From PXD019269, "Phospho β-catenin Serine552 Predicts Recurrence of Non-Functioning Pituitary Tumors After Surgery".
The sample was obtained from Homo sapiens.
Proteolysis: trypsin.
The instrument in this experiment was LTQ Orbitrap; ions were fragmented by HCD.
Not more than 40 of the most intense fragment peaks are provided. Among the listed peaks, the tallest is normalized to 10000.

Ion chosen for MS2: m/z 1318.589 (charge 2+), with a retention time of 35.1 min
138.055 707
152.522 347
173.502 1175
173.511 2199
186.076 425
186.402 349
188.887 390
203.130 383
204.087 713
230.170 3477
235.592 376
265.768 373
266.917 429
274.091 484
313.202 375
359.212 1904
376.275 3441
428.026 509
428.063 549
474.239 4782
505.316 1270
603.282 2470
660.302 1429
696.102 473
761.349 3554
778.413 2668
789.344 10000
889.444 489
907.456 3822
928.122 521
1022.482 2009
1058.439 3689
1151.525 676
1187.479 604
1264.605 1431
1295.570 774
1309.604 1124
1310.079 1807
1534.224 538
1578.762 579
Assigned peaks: b5 789.344, b2 474.239, y6 907.456, b8 1058.439, a5 761.349, intact tag 230.170, y1 376.275, y5 778.413, b3 603.282, y7 1022.482, b1 359.212, precursor-NH3²⁺ 1310.079, y9 1264.605, b4 660.302, y2 505.316, y8 1151.525, b9 1187.479, y6-H2O 889.444
Peptide: (+229.16)-EDEGEPGDEGQLEDEGSQ(+0.98)EK(+229.16)
Confidence: strong, 95%
Mods: a TMT 6/10/11-plex tag on the N-terminus, deamidation on Q18 and a TMT 6/10/11-plex tag on K20
Calculated monoisotopic mass: 2635.1663 Da
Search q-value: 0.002